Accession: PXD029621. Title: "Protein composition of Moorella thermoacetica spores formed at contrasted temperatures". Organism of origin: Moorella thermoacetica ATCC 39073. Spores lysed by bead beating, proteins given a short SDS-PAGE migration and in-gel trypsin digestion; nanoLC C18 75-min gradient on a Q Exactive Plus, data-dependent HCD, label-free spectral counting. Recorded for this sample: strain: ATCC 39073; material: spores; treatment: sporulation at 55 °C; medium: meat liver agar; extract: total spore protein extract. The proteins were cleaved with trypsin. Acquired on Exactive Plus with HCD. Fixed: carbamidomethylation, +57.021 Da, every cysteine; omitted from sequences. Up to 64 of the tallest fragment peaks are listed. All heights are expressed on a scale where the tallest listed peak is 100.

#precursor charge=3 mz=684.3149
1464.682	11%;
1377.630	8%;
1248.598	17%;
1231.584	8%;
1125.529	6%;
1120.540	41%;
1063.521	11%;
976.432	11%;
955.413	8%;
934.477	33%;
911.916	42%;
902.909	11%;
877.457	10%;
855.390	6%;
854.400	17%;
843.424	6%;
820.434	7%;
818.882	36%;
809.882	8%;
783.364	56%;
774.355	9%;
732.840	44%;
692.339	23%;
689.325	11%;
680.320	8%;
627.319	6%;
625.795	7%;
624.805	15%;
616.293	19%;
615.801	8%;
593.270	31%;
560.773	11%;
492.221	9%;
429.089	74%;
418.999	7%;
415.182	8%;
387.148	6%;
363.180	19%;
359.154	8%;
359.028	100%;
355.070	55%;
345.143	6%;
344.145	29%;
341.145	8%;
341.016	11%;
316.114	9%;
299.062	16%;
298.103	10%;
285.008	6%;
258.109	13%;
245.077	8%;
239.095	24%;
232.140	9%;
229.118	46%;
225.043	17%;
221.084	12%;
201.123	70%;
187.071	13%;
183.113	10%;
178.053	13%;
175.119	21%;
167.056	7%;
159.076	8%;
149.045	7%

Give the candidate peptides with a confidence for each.
VEDAATSEQGEGGKVTEMGR - 0.99

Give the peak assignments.
159.08 is int DA-CO | 175.12 is y1 | 187.07 is int DA | 201.12 is a2 | 229.12 is b2 | 232.14 is y2 | 245.08 is int ED | 258.11 is int EQ | 298.10 is int EDA-H2O | 316.11 is int EDA | 344.15 is b3 | 345.14 is int SEQ | 359.15 is int DAAT | 363.18 is y3 | 387.15 is int EDAA | 415.18 is b4 | 492.22 is y4 | 560.77 is y11++ | 593.27 is y5 | 615.80 is y12-H2O++ | 616.29 is y12-NH3++ | 624.81 is y12++ | 680.32 is y13-H2O++ | 689.33 is y13++ | 692.34 is y6 | 732.84 is y14++ | 774.36 is y15-H2O++ | 783.36 is y15++ | 809.88 is y16-H2O++ | 818.88 is y16++ | 820.43 is y7 | 854.40 is y17++ | 877.46 is y8 | 902.91 is y18-H2O++ | 911.92 is y18++ | 934.48 is y9 | 976.43 is y19++ | 1063.52 is y10 | 1120.54 is y11 | 1248.60 is y12 | 1377.63 is y13 | 1464.68 is y14

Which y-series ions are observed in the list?
y1, y2, y3, y4, y5, y6, y7, y8, y9, y10, y11, y12, y13, y14, y15, y16, y17, y18 and y19.

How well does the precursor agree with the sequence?
-2.2 ppm, based on a calculated m/z of 684.3164.